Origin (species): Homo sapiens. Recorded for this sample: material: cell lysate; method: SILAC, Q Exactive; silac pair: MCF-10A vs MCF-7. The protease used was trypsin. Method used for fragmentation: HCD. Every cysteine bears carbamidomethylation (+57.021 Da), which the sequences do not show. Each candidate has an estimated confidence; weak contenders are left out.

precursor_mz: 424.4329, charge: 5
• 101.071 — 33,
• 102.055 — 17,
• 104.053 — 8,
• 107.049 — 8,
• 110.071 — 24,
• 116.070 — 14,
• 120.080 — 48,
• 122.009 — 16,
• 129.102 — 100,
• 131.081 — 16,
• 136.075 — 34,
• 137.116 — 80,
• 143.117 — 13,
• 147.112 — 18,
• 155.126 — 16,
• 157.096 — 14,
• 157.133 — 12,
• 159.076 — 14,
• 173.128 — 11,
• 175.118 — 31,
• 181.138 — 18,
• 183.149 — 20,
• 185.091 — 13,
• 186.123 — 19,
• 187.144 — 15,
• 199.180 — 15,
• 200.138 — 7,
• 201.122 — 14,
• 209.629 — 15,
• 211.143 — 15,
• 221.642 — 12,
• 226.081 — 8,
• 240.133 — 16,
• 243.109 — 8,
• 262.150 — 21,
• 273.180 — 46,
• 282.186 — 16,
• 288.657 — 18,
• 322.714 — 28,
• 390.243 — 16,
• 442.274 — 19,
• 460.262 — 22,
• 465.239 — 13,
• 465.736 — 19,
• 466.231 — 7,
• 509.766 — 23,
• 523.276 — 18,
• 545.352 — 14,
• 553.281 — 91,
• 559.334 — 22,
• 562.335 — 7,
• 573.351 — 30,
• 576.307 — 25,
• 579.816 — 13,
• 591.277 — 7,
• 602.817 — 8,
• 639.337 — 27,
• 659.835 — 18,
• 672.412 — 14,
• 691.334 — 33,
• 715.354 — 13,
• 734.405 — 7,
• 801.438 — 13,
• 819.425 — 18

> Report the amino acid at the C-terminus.
It is arginine (R).

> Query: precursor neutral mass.
The calculation (m/z − 1.00728) × 5 returns 2117.128 Da.

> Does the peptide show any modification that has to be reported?
Nope.

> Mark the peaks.
175.118 y1, 262.150 y2, 390.243 y3, 576.307 y5, 288.657 y5++, 691.334 y6, 819.425 y7, 509.766 y9++, 553.281 y10++, 602.817 y11++, 659.835 y12++, 573.351 b5, 672.412 b6, 465.239 y8-H2O++, 465.736 y8-NH3++, 715.354 y13-NH3++, 143.117 a2, 545.352 a5, 460.262 internal GRFV, 101.071 imm(Q), 102.055 imm(E), 120.080 imm(F)

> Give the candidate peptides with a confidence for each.
#1 IGRFVVQNVSAQKDGEKSR - 0.99

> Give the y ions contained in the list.
y1, y2, y3, y5, y6, y7, y9, y10, y11 and y12.

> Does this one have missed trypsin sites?
The chain stayed uncut after R3, K13 and K17, which makes 3.